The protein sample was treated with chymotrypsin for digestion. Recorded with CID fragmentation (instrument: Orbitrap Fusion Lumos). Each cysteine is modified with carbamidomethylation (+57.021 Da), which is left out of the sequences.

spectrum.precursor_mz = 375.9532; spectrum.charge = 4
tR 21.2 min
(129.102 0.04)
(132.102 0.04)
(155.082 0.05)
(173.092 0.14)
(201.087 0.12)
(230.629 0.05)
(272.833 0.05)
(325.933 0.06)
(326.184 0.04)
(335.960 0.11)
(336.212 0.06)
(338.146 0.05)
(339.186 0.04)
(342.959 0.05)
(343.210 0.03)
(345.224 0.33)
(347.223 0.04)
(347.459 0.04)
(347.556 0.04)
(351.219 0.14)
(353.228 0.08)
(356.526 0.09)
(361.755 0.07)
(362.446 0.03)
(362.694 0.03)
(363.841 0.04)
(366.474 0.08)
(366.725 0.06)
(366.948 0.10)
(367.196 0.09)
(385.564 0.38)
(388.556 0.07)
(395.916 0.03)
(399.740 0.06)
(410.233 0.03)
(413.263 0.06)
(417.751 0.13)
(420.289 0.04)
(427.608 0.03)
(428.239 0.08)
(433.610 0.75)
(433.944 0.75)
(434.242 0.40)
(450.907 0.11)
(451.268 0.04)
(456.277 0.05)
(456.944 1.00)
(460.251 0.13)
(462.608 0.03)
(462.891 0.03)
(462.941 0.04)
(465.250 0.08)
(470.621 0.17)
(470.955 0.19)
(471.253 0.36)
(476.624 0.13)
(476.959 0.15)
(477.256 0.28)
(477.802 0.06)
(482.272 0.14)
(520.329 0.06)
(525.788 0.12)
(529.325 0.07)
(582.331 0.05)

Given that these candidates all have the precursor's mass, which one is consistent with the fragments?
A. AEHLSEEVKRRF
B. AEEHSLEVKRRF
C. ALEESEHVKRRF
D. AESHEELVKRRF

Choice A (AEHLSEEVKRRF).

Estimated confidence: near certain, 99%
Explained peaks:
353.228	y5^2
417.751	y6^2
482.272	y7^2
525.788	y8^2
582.331	y9^2
388.556	y9^3
434.242	y10^3
325.933	y10^4
477.256	y11^3
201.087	b2
338.146	b3
173.092	a2
326.184	y10^4 isotope